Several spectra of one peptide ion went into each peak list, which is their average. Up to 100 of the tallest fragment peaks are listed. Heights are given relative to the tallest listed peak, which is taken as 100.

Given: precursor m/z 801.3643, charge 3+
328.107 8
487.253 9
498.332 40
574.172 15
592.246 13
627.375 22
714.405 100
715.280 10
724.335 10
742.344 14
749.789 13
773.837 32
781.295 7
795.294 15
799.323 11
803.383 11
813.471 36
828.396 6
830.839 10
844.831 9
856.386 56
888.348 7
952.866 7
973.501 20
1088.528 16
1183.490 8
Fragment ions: 498.332 -> y4, 627.375 -> y5 +E, 714.405 -> y6 +S, 813.471 -> y7 +V, 973.501 -> y8 +C(cam), 487.253 -> y8++, 1088.528 -> y9 +D, 773.837 -> y13++, 742.344 -> b7, 856.386 -> b8 +N, 1183.490 -> b11 +PDD, 592.246 -> b11++, 715.280 -> b13++ +MD, 795.294 -> b14++ +C(cam), 844.831 -> b15++ +V, 888.348 -> b16++ +S, 952.866 -> b17++ +E, 724.335 -> b7-H2O, 828.396 -> a8, 328.107 -> PDD internal, 574.172 -> PDDMD internal
Suggested sequence: MSHVSSLNPDDMDC(cam)VSEPIIR (probable)
Modified residues: carbamidomethylation on C14
Calculated mass: 2401.0712 Da

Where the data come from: Sample species: Zea mays. The technique used to fragment the peptides was CID.